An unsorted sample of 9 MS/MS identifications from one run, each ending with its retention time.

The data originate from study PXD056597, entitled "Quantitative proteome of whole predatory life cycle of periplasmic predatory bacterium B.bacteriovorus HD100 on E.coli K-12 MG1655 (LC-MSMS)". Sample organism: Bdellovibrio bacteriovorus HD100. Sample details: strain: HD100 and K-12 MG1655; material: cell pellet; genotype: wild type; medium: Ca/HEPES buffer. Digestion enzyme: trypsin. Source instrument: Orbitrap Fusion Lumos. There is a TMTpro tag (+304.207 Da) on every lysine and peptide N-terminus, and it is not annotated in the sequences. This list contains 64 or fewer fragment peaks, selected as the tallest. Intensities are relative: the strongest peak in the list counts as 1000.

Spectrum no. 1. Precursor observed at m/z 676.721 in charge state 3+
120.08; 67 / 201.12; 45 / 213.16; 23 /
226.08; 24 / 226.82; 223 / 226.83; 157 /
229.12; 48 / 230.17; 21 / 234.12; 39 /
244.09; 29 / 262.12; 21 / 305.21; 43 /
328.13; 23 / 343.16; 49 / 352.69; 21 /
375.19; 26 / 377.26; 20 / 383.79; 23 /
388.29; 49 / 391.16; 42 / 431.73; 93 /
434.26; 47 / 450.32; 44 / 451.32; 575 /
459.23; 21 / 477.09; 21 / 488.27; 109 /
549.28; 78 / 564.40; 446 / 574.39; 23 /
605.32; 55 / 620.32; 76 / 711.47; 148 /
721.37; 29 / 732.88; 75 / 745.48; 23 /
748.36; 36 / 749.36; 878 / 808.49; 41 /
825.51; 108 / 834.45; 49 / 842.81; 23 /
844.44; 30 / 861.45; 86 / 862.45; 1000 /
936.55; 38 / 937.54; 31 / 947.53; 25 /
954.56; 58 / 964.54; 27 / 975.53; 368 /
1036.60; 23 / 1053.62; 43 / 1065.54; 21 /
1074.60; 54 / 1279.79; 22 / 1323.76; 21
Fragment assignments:
* 451.32 = y1 +K
* 564.40 = y2 +L
* 711.47 = y3 +F
* 825.51 = y4 +N
* 954.56 = y5 +E
* 1053.62 = y6 +V
* 1279.79 = y8 +LI
* 434.26 = b1 +E
* 549.28 = b2 +D
* 620.32 = b3 +A
* 749.36 = b4 +E
* 862.45 = b5 +L
* 975.53 = b6 +I
* 1074.60 = b7 +V
* 808.49 = y4-NH3
* 936.55 = y5-H2O
* 937.54 = y5-NH3
* 1036.60 = y6-NH3
* 844.44 = b5-H2O
* 721.37 = a4
* 834.45 = a5
* 947.53 = a6
* 201.12 = internal VE-CO
* 213.16 = internal IV
* 226.08 = internal EN-H2O
* 229.12 = internal VE
* 234.12 = internal NF-CO
* 244.09 = internal EN
* 262.12 = internal NF
* 343.16 = internal VEN
* 391.16 = internal ENF
* 120.08 = imm(F)
* 305.21 = tag ion
Candidates:
* EDAELIVENFLK - 99%
Recorded at 90.7 min

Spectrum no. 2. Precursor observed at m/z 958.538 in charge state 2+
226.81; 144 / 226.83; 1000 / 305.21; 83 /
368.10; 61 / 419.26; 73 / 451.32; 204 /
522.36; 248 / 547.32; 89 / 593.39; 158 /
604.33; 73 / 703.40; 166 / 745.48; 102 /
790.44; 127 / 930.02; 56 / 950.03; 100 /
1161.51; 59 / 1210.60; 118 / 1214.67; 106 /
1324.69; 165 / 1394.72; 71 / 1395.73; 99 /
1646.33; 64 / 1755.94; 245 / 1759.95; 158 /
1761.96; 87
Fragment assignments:
* 451.32 = y1 +K
* 522.36 = y2 +A
* 593.39 = y3 +A
* 419.26 = b1 +N
* 547.32 = b2 +Q
* 604.33 = b3 +G
* 703.40 = b4 +V
* 790.44 = b5 +S
* 1210.60 = b8 +YQE
* 1394.72 = b10 +IA
* 950.03 = parent-NH3++
* 305.21 = tag ion
* 1395.73 = b10 isotope
Candidates:
* NQGVSYQEIAAK - 99%
Recorded at 56.2 min

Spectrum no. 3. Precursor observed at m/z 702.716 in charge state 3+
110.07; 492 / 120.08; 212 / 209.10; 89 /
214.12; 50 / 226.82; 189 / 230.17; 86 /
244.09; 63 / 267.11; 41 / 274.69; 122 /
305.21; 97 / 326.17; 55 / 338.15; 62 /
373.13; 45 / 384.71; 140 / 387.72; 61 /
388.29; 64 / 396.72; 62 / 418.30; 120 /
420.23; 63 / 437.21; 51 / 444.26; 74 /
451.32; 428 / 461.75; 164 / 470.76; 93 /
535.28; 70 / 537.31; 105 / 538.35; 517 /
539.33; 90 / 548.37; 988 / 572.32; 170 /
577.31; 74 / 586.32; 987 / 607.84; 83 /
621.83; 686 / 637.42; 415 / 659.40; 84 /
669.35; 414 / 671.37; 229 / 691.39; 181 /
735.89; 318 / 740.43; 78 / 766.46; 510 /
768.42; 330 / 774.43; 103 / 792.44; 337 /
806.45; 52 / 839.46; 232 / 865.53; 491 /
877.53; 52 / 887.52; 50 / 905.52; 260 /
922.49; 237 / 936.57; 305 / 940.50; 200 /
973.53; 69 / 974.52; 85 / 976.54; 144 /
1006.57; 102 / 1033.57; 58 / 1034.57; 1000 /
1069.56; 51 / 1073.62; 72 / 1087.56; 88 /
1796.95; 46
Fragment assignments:
* 451.32 = y1 +K
* 548.37 = y2 +P
* 274.69 = y2++
* 806.45 = y4 +EE
* 669.35 = b4
* 768.42 = b5 +V
* 839.46 = b6 +A
* 940.50 = b7 +T
* 1087.56 = b8 +F
* 659.40 = y3-H2O
* 922.49 = b7-H2O
* 1069.56 = b8-H2O
* 740.43 = a5
* 373.13 = internal NEE
* 120.08 = imm(F)
* 305.21 = tag ion
Candidates:
* GYSGVATFVNEEPK - 98%
Likely interfering peptide: LSGETLEHAVEVSK (3+), giving y2 538.35, y3 637.42, b4 691.39, y4 766.46, b5 792.44, y5 865.53, b6 905.52, y6 936.57, b7 1034.57, y7 1073.62
Recorded at 67.7 min

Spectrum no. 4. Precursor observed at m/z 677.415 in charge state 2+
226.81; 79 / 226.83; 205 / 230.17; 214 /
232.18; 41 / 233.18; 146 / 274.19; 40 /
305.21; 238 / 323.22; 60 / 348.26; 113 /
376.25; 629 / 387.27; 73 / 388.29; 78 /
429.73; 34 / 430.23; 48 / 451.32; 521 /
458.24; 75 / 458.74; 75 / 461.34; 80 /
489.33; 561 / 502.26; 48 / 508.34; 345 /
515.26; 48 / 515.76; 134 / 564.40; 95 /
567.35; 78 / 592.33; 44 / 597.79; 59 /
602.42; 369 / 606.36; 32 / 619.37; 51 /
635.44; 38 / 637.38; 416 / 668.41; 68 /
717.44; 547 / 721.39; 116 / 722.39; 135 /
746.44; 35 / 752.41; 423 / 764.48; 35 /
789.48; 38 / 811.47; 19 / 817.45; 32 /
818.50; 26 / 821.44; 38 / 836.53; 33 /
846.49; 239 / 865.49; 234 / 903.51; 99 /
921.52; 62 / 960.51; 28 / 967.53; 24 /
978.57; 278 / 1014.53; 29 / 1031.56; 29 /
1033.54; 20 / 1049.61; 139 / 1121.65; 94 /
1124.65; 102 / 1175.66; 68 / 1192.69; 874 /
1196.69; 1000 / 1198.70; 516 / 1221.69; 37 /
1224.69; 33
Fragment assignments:
* 451.32 = y1 +K
* 508.34 = y2 +G
* 637.38 = y3 +E
* 752.41 = y4 +D
* 865.49 = y5 +I
* 978.57 = y6 +L
* 376.25 = b1 +A
* 489.33 = b2 +L
* 602.42 = b3 +I
* 717.44 = b4 +D
* 846.49 = b5 +E
* 903.51 = b6 +G
* 619.37 = y3-H2O
* 348.26 = a1
* 461.34 = a2
* 668.41 = parent-H2O++
* 305.21 = tag ion
Candidates:
* ALIDEGK - 99%
Likely interfering peptide: MAVDHGNYAEAIK (3+), giving y2 564.40, b3 606.36, y3 635.44, b4 721.39, y4 764.48
Recorded at 56.0 min

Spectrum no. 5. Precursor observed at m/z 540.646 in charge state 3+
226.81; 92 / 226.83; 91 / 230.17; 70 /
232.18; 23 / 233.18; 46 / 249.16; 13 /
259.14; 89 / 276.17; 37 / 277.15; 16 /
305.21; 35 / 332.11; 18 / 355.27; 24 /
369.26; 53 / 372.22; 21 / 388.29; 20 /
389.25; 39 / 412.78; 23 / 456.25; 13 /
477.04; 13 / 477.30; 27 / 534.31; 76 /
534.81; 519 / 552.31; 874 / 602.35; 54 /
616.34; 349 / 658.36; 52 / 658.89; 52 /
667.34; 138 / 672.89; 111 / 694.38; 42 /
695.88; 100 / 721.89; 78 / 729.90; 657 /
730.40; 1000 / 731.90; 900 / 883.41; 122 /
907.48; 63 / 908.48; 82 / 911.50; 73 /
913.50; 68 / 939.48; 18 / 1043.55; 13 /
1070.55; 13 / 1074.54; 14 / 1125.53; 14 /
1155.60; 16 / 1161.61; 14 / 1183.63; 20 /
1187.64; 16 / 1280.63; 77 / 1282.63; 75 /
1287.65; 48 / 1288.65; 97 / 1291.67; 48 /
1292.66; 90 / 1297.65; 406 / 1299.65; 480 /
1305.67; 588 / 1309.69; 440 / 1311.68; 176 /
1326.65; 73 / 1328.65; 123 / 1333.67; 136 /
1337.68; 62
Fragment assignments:
* 276.17 = y2 +TR
* 389.25 = y3 +L
* 552.31 = y4 +Y
* 667.34 = y5 +D
* 883.41 = y7 +SE
* 369.26 = b1++ +K
* 412.78 = b2++ +S
* 477.30 = b3++ +E
* 534.81 = b4++ +D
* 616.34 = b5++ +Y
* 672.89 = b6++ +L
* 259.14 = y2-NH3
* 372.22 = y3-NH3
* 332.11 = internal SED
* 305.21 = tag ion
Candidates:
* KSEDYLTR - 99%
Recorded at 43.3 min

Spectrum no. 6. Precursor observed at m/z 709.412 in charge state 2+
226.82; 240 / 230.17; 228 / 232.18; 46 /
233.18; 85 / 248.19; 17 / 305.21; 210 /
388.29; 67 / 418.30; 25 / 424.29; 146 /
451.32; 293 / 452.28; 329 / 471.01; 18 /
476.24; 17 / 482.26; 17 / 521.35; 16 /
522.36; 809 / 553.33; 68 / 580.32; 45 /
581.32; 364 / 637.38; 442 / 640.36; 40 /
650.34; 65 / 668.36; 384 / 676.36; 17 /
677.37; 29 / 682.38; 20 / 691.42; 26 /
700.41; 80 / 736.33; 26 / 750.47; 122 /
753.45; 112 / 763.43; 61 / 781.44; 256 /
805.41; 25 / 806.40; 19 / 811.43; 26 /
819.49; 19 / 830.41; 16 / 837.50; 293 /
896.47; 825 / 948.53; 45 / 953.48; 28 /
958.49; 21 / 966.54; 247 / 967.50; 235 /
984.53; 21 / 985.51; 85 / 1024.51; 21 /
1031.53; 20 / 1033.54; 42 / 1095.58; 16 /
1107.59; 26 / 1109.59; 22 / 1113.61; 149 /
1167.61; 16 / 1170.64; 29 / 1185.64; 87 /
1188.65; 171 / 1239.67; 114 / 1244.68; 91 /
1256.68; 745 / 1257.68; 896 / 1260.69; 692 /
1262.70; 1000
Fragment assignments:
* 451.32 = y1 +K
* 522.36 = y2 +A
* 637.38 = y3 +D
* 750.47 = y4 +I
* 837.50 = y5 +S
* 966.54 = y6 +E
* 452.28 = b1 +F
* 581.32 = b2 +E
* 668.36 = b3 +S
* 781.44 = b4 +I
* 896.47 = b5 +D
* 967.50 = b6 +A
* 819.49 = y5-H2O
* 948.53 = y6-H2O
* 650.34 = b3-H2O
* 763.43 = b4-H2O
* 424.29 = a1
* 553.33 = a2
* 640.36 = a3
* 753.45 = a4
* 700.41 = parent-H2O++
* 305.21 = tag ion
Candidates:
* FESIDAK - 99%
Recorded at 60.9 min

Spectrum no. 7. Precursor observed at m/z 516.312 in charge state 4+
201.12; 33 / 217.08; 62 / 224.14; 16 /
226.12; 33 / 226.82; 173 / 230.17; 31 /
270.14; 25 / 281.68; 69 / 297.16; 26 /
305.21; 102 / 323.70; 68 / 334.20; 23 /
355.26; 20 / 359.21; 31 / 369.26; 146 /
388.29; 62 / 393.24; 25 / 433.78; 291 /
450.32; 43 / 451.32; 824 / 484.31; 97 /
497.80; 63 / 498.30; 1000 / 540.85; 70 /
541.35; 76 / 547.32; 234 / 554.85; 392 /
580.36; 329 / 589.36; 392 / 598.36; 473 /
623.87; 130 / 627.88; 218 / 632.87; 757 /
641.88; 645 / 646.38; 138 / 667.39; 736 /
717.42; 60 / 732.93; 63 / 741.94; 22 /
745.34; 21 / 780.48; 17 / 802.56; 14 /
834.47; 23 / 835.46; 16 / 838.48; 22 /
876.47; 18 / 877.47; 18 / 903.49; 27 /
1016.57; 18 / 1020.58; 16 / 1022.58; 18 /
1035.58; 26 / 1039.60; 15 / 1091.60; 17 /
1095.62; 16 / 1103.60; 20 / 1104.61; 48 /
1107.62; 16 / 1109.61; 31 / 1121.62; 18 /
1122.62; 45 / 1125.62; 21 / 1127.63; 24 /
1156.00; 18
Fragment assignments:
* 451.32 = y1 +K
* 580.36 = y2 +E
* 667.39 = y3 +S
* 334.20 = y3++
* 780.48 = y4 +I
* 369.26 = b1++ +K
* 433.78 = b2++ +E
* 498.30 = b3++ +E
* 554.85 = b4++ +L
* 598.36 = b5++ +S
* 641.88 = b6++ +S
* 741.94 = b8++ +IS
* 281.68 = y2-H2O++
* 589.36 = b5-H2O++
* 632.87 = b6-H2O++
* 732.93 = b8-H2O++
* 201.12 = internal LS
* 217.08 = internal SE
* 305.21 = tag ion
Candidates:
* KEELSSISEK - 99%
Recorded at 55.5 min

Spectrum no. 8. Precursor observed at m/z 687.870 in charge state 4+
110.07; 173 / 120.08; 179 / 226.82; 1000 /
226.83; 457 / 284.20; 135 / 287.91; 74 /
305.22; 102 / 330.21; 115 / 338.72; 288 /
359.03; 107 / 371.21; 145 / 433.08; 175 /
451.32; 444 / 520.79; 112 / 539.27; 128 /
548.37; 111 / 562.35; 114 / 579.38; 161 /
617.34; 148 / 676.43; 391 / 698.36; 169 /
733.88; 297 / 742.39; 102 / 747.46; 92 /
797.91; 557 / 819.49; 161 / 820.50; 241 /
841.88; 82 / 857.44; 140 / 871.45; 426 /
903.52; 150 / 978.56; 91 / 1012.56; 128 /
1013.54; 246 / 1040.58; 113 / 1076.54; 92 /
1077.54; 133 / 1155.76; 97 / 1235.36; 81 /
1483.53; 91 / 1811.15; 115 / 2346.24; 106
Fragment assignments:
* 451.32 = y1 +K
* 579.38 = y2 +Q
* 676.43 = y3 +P
* 338.72 = y3++
* 747.46 = y4 +A
* 903.52 = b7
* 1040.58 = b8 +H
* 520.79 = b8++
* 698.36 = b11++ +PEE
* 733.88 = b12++ +A
* 797.91 = b13++ +Q
* 871.45 = b14++ +F
* 562.35 = y2-NH3
* 330.21 = y3-NH3++
* 1076.54 = b18-H2O++
* 110.07 = imm(H)
* 120.08 = imm(F)
* 305.22 = tag ion
Candidates:
* GGASVVQHPEEAQFPYAPQK - 99%
Recorded at 60.3 min

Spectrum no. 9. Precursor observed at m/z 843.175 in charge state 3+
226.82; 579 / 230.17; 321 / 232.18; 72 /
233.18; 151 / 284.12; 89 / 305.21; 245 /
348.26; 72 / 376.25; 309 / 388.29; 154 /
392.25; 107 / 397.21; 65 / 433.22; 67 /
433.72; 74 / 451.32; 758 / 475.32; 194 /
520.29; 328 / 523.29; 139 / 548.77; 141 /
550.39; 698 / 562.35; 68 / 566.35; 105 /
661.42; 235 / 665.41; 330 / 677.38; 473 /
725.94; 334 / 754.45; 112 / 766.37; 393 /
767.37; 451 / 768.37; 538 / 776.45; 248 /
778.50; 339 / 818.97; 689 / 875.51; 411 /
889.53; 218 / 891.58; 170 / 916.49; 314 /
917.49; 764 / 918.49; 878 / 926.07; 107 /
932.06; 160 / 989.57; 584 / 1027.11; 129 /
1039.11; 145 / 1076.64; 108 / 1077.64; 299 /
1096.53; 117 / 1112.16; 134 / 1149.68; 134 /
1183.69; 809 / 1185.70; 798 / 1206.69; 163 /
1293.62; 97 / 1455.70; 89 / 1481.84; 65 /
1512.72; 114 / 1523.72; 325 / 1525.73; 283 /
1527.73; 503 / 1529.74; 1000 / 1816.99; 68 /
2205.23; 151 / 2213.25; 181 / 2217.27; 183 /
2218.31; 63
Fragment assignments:
* 451.32 = y1 +K
* 550.39 = y2 +V
* 665.41 = y3 +D
* 778.50 = y4 +I
* 891.58 = y5 +I
* 1077.64 = y7 +GE
* 1206.69 = y8 +E
* 926.07 = y11++ +VLK
* 1027.11 = y13++ +SD
* 1076.64 = y14++ +V
* 376.25 = b1 +A
* 475.32 = b2 +V
* 562.35 = b3 +S
* 677.38 = b4 +D
* 776.45 = b5 +V
* 889.53 = b6 +L
* 661.42 = b7++ +K
* 725.94 = b8++ +E
* 754.45 = b9++ +G
* 818.97 = b10++ +E
* 875.51 = b11++ +I
* 932.06 = b12++ +I
* 989.57 = b13++ +D
* 1039.11 = b14++ +V
* 348.26 = a1
* 305.21 = tag ion
Candidates:
* AVSDVLKEGEIIDVK - 99%
Recorded at 80.3 min